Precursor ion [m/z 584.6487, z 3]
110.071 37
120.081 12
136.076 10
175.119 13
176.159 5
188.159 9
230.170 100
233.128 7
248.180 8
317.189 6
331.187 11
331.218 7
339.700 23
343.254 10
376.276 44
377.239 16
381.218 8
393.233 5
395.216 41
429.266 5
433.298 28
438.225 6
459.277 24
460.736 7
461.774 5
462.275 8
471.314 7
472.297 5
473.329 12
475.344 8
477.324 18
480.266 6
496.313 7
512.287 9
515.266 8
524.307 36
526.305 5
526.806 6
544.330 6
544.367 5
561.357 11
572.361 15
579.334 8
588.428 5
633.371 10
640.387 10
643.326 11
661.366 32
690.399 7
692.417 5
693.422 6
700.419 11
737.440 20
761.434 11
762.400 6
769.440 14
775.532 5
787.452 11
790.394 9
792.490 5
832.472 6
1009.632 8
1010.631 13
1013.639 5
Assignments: immonium H 110.07, immonium F 120.08, intact tag 230.17, b3^2+ 331.19, y1 376.28, b1 377.24, y5^2+ 381.22, b4^2+ 395.22, y2 433.30, b5^2+ 460.74, a2 496.31, b2 524.31, y3-NH3 544.33, y3 561.36, a3 633.37, b3 661.37, y4 690.40, y5 761.43, y6 832.47
Best candidate: [TMT6plex]-FFHQMAAEQGK[TMT6plex]
Confidence: confident
Intensity explained: 51%
Backbone bonds with an ion: 10 of 10
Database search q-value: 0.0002
Observed mass: 1750.924 Da
Order not shown by the fragments: none
Apparently also in the isolation window: [TMT6plex]-TQIQSVEPYTK[TMT6plex]/3 at m/z 584.67, with b2 459.28, y2 477.32, b3 572.36, y3 640.39, b4 700.42, y4 737.44, b5 787.45

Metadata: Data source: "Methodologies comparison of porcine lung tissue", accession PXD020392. Species of origin: Sus scrofa domesticus. Proteolytic enzyme: trypsin. The instrument in this experiment was Orbitrap Fusion Lumos; ions were fragmented by HCD.